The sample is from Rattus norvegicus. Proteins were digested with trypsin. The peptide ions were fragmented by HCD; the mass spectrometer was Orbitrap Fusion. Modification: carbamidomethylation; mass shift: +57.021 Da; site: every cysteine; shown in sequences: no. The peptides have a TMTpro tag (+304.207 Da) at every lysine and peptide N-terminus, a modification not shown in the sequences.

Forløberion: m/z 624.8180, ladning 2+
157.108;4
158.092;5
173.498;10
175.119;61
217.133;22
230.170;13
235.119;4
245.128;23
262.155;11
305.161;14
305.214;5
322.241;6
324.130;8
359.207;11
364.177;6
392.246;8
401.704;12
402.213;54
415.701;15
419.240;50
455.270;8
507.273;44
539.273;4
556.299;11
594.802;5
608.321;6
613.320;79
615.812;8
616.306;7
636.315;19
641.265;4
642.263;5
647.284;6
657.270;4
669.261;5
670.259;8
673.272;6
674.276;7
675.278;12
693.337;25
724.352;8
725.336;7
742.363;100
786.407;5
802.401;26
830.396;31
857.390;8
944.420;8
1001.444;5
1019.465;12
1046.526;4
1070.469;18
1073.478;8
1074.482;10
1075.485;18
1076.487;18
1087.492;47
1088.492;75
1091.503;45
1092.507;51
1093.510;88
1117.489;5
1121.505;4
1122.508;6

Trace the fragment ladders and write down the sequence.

The precursor ion at m/z 624.8180 carries charge 2+, so its neutral mass is 1247.621 Da.

y series from the C-terminal end, starting value H2O + H+ (19.018):
y1 175.119: +156.101 = R
y3 419.240: +244.121 = possibly F + P, or L/I + M (order not shown)
y4 556.299: +137.059 = H
y5 613.320: +57.021 = G
y6 742.363: +129.043 = E
y7 857.390: +115.027 = D
The gap from the last y ion to the whole peptide (MH+) is 391.24, which corresponds to S with the terminal +304.21

b series (read from the N-terminus; start 1.007, a proton):
b1 392.246: +391.239 = S with the terminal +304.21
b2 507.273: +115.027 = D
b3 636.315: +129.042 = E
b4 693.337: +57.022 = G
b5 830.396: +137.059 = H
How far from the last b ion to MH+ minus water? 400.22 = residues not identified by this step

Reading, N- to C-terminus: SDEGH(244.121 Da)R (unresolved stretches are given as masses).

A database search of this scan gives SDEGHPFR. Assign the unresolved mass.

244.121 Da is PF, whose residues add up to 244.121.
Total: 1247.622 Da calculated, 1247.621 Da from the precursor.

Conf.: high
Labelled peaks:
* 157.11 = y1-H2O
* 158.09 = y1-NH3
* 175.12 = y1
* 217.13 = int PF-CO
* 235.12 = int HP
* 245.13 = int PF
* 305.16 = y2-NH3
* 305.21 = whole tag
* 324.13 = int EGH
* 392.25 = b1
* 402.21 = y3-NH3
* 415.70 = b5++
* 419.24 = y3
* 507.27 = b2
* 539.27 = y4-NH3
* 556.30 = y4
* 608.32 = a3
* 613.32 = y5
* 615.81 = p-H2O++
* 616.31 = p-NH3++
* 636.32 = b3
* 693.34 = b4
* 724.35 = y6-H2O
* 725.34 = y6-NH3
* 742.36 = y6
* 802.40 = a5
* 830.40 = b5
* 857.39 = y7